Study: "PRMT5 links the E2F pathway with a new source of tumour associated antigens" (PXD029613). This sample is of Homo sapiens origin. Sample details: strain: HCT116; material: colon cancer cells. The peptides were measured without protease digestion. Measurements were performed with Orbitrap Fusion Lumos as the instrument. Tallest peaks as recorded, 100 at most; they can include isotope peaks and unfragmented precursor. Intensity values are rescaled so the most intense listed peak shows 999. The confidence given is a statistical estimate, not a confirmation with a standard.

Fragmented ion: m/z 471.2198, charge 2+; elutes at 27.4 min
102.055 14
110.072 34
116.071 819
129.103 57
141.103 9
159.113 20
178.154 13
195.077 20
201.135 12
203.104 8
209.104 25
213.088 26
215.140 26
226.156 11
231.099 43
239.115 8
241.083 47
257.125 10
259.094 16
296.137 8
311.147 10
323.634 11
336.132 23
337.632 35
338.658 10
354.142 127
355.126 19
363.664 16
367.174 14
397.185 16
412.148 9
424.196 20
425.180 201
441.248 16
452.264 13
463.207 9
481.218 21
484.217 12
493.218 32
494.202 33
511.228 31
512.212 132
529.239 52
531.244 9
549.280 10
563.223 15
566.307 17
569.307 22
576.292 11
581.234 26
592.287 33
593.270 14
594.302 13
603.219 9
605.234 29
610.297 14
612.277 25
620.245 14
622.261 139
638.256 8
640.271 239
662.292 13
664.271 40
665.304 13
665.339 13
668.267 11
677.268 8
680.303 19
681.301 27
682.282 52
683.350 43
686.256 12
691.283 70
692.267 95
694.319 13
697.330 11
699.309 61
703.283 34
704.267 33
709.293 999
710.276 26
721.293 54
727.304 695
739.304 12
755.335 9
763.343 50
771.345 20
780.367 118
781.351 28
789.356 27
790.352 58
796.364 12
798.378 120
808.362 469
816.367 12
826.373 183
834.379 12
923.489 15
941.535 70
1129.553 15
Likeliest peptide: SEHASQSVP
Confidence: 99%
Modified residues: none
Formula: C38H60N12O16
Theoretical neutral mass: 940.4250 Da
Mass error: +0.0 ppm
Intensity explained: 70%
Backbone bonds with an ion: 6 of 8
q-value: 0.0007
Neutral mass: 940.425 Da
Residues whose order the peaks leave open: S1-H3
Labelled peaks:
* 102.055 = immonium E
* 110.072 = immonium H
* 116.071 = y1
* 209.104 = int HA
* 215.140 = y2
* 296.137 = int HAS
* 336.132 = b3-H2O
* 354.142 = b3
* 397.185 = a4
* 424.196 = int HASQ
* 425.180 = b4
* 484.217 = a5
* 494.202 = b5-H2O
* 512.212 = b5
* 612.277 = a6
* 622.261 = b6-H2O
* 640.271 = b6
* 699.309 = a7
* 709.293 = b7-H2O
* 710.276 = b7-NH3
* 727.304 = b7
* 798.378 = a8
* 808.362 = b8-H2O
* 826.373 = b8